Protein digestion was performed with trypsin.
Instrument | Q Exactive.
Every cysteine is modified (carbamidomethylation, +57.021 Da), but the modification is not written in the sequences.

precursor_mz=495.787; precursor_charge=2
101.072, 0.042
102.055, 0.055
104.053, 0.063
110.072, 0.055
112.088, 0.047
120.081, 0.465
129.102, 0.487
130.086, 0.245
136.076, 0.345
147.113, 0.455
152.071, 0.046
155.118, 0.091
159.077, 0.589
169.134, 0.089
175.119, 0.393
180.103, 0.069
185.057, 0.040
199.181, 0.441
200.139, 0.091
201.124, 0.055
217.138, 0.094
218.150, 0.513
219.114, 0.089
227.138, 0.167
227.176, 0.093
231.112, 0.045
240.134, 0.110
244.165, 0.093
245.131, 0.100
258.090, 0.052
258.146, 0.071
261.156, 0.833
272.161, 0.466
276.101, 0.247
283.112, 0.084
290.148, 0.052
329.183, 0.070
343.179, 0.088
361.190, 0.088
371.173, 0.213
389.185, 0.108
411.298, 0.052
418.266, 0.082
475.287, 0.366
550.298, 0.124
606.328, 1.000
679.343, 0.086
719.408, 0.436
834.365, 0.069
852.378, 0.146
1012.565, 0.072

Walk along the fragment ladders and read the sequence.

A precursor at m/z 495.787 with charge 2+ means a neutral mass of 989.559 Da.

We read the y series from the C-terminus, starting from water plus a proton (19.018):
y1 147.113: +128.095 = K
y2 218.150: +71.037 = A
y4 418.266: +200.116 = a gap (could be L/I + S, or T + V, in either order)
y5 475.287: +57.021 = G
y6 606.328: +131.041 = M
y7 719.408: +113.080 = L/I
The last y ion falls 271.16 short of MH+, which corresponds to residues left unassigned

The b ladder begins at 1.007 (a proton) and is read from the N-terminus:
b2 159.077: +158.070 = a gap (could be A + S, or G + T, in either order)
b3 272.161: +113.084 = L/I

These steps get as far as (158.070 Da)LLMG(200.116 Da)AK, leaving the gaps open. L stands for leucine or isoleucine, which have the same mass.

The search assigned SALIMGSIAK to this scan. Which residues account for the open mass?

SA weighs 158.069, for the gap of 158.070.
SI weighs 200.116, for the gap of 200.116.
The whole peptide comes to 989.558 Da, against 989.559 measured.

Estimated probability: 99%
Annotated peaks: {"147.113": "y1", "218.150": "y2", "418.266": "y4", "475.287": "y5", "606.328": "y6", "719.408": "y7", "159.077": "b2", "272.161": "b3", "129.102": "y1-H2O", "130.086": "y1-NH3", "200.139": "y2-H2O", "201.124": "y2-NH3", "244.165": "a3", "199.181": "int LI-CO", "217.138": "int IM-CO", "227.176": "int LI", "240.134": "int GSI-H2O", "245.131": "int IM", "258.090": "int MGS-H2O", "258.146": "int GSI", "276.101": "int MGS", "329.183": "int GSIA", "389.185": "int IMGS", "104.053": "immonium M"}